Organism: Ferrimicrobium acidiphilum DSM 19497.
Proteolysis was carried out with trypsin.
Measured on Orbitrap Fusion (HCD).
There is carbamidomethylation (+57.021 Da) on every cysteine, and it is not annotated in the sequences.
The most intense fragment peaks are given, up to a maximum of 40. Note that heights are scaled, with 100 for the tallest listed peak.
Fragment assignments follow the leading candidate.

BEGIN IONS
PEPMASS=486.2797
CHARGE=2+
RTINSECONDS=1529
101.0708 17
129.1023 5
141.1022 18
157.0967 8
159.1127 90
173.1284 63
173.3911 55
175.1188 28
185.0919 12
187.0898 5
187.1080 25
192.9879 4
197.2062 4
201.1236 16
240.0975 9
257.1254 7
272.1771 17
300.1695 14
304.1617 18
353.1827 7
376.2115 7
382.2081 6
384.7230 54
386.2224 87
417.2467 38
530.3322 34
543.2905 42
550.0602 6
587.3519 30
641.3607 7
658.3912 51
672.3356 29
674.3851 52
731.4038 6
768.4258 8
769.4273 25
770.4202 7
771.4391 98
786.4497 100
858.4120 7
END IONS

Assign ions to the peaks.
y7 at 771.4391 | y7 2+ at 386.2224 | a2 at 173.1284 | y6 at 674.3851 | y3 at 417.2467 | y4 at 530.3322 | y5 at 587.3519 | y1 at 175.1188 | y2 at 304.1617 | b2 at 201.1236 | int. PS at 185.0919 | int. PS-CO at 157.0967

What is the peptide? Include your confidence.
1. TVPSGILER (99%)

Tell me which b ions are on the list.
b2.